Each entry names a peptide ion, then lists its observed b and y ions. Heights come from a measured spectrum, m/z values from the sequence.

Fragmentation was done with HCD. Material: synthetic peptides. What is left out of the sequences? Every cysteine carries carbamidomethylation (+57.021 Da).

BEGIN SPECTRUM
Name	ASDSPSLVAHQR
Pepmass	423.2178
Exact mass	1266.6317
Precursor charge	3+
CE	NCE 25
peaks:
159.076 [0.230] (b2);
175.119 [0.030] (y1);
256.140 [0.010] (y4(2+));
274.103 [0.030] (b3);
303.178 [0.090] (y2);
305.675 [0.020] (y5(2+));
361.135 [0.040] (b4);
362.217 [0.040] (y6(2+));
405.733 [0.070] (y7(2+));
440.236 [0.120] (y3);
454.259 [1.000] (y8(2+));
497.775 [0.490] (y9(2+));
511.274 [0.280] (y4);
555.289 [0.550] (y10(2+));
598.805 [0.360] (y11(2+));
610.342 [0.200] (y5);
723.426 [0.060] (y6);
810.458 [0.080] (y7);
907.511 [0.050] (y8)
END SPECTRUM

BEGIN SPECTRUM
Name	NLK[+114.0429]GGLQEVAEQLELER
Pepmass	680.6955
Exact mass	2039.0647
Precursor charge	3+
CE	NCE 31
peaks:
175.119 [0.200] (y1);
228.134 [0.100] (b2);
304.162 [0.130] (y2);
330.190 [0.020] (y5(2+));
349.203 [0.020] (b6(2+));
394.219 [0.030] (y6(2+));
413.233 [0.110] (b7(2+));
417.246 [0.270] (y3);
470.272 [0.370] (b3);
477.754 [0.260] (b8(2+));
494.259 [0.030] (y8(2+));
527.294 [0.120] (b4);
546.288 [0.500] (y4);
562.807 [0.070] (b10(2+));
584.315 [0.060] (b5);
627.328 [0.030] (b11(2+));
659.372 [0.550] (y5);
672.344 [0.040] (y11(2+));
691.357 [0.020] (b12(2+));
697.399 [0.160] (b6);
787.431 [0.510] (y6);
825.458 [0.170] (b7);
906.976 [0.040] (y15(2+));
916.473 [0.620] (y7);
954.500 [0.480] (b8);
987.511 [1.000] (y8);
1053.569 [0.100] (b9);
1086.579 [0.140] (y9);
1124.606 [0.060] (b10);
1215.622 [0.090] (y10);
1253.648 [0.030] (b11)
END SPECTRUM

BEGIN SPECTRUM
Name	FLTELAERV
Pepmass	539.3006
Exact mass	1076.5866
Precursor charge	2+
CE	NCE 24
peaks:
261.160 [0.470] (b2);
274.187 [0.040] (y2);
362.207 [0.100] (b3);
403.230 [0.090] (y3);
409.224 [0.160] (y7(2+));
465.766 [0.030] (y8(2+));
474.267 [0.310] (y4);
480.761 [0.120] (b8(2+));
491.250 [0.070] (b4);
587.351 [0.270] (y5);
604.334 [0.060] (b5);
675.371 [0.020] (b6);
716.394 [0.210] (y6);
817.441 [1.000] (y7);
930.525 [0.050] (y8)
END SPECTRUM

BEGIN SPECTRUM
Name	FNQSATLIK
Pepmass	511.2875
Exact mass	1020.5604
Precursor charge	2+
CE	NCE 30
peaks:
147.113 [0.500] (y1);
260.197 [0.320] (y2);
262.119 [0.610] (b2);
373.281 [0.170] (y3);
380.732 [0.040] (y7(2+));
390.177 [0.100] (b3);
437.753 [0.080] (y8(2+));
474.329 [0.280] (y4);
545.366 [0.410] (y5);
632.398 [1.000] (y6);
760.456 [0.820] (y7);
762.378 [0.030] (b7);
874.499 [0.480] (y8)
END SPECTRUM

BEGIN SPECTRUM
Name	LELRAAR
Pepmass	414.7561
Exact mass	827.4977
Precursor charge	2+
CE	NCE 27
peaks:
175.119 [0.120] (y1);
243.134 [0.110] (b2);
293.693 [1.000] (y5(2+));
317.193 [0.050] (y3);
358.214 [0.020] (y6(2+));
512.319 [0.010] (b4);
583.356 [0.010] (b5);
654.393 [0.080] (b6)
END SPECTRUM

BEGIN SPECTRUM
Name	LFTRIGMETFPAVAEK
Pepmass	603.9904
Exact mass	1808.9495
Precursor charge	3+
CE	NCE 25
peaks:
261.160 [0.121] (b2);
307.679 [0.273] (y6(2+));
381.213 [0.091] (y7(2+));
474.752 [0.030] (b8(2+));
517.298 [0.030] (y5);
518.309 [0.061] (b4);
525.276 [0.121] (b9(2+));
614.351 [1.000] (y6);
647.337 [0.091] (b11(2+));
761.419 [0.182] (y7);
775.406 [0.758] (y14(2+));
819.455 [0.091] (b7);
848.940 [0.364] (y15(2+));
862.467 [0.151] (y8);
948.497 [0.091] (b8);
991.509 [0.061] (y9);
1049.545 [0.212] (b9);
1196.613 [0.091] (b10)
END SPECTRUM

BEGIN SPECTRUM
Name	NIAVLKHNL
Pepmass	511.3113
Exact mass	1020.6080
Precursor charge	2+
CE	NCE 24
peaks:
228.134 [0.520] (b2);
246.145 [0.080] (y2);
299.171 [0.270] (b3);
362.229 [0.010] (y6(2+));
383.204 [0.120] (y3);
388.742 [0.010] (b7(2+));
397.748 [0.300] (y7(2+));
398.240 [0.210] (b4);
445.764 [0.200] (b8(2+));
454.290 [0.110] (y8(2+));
624.383 [0.270] (y5);
723.451 [0.320] (y6);
776.478 [0.050] (b7);
794.488 [1.000] (y7)
END SPECTRUM

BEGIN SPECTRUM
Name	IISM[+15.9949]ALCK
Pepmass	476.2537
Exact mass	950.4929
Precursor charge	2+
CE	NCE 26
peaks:
147.113 [0.030] (y1);
227.175 [0.180] (b2);
307.143 [0.070] (y2);
314.207 [0.010] (b3);
363.170 [0.040] (y6(2+));
419.712 [0.040] (y7(2+));
420.228 [0.040] (y3);
491.265 [0.060] (y4);
532.280 [0.010] (b5);
638.300 [0.050] (y5);
725.332 [1.000] (y6);
838.416 [0.160] (y7)
END SPECTRUM

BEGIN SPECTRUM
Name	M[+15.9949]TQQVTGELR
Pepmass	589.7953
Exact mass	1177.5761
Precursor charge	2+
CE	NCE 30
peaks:
175.119 [0.110] (y1);
288.203 [0.280] (y2);
377.149 [0.210] (b3);
417.246 [0.050] (y3);
465.754 [0.070] (y8(2+));
474.267 [0.400] (y4);
505.208 [0.160] (b4);
516.278 [0.040] (y9(2+));
575.315 [1.000] (y5);
604.276 [0.140] (b5);
674.383 [0.750] (y6);
802.442 [0.850] (y7);
930.500 [0.660] (y8);
1031.548 [0.210] (y9)
END SPECTRUM

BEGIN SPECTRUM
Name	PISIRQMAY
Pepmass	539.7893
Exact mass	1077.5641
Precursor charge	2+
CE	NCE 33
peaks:
182.081 [0.110] (y1);
211.144 [0.100] (b2);
253.118 [0.030] (y2);
298.176 [0.040] (b3);
348.214 [0.080] (b6(2+));
413.734 [0.040] (b7(2+));
449.252 [0.030] (b8(2+));
567.361 [0.020] (b5);
668.318 [0.050] (y5);
695.420 [0.040] (b6);
781.403 [0.080] (y6);
826.460 [0.060] (b7);
868.435 [1.000] (y7);
897.497 [0.070] (b8);
981.519 [0.270] (y8)
END SPECTRUM

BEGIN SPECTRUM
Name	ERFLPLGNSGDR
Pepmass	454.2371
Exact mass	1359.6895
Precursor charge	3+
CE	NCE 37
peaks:
175.119 [0.240] (y1);
286.151 [0.130] (b2);
290.146 [0.040] (y2);
322.182 [0.040] (b5(2+));
347.167 [0.110] (y3);
433.219 [0.250] (b3);
434.199 [0.180] (y4);
546.303 [1.000] (b4);
548.242 [0.120] (y5);
605.264 [0.470] (y6);
643.356 [0.020] (b5);
718.348 [0.100] (y7);
756.440 [0.030] (b6);
813.462 [0.050] (b7);
815.401 [0.020] (y8);
927.505 [0.010] (b8)
END SPECTRUM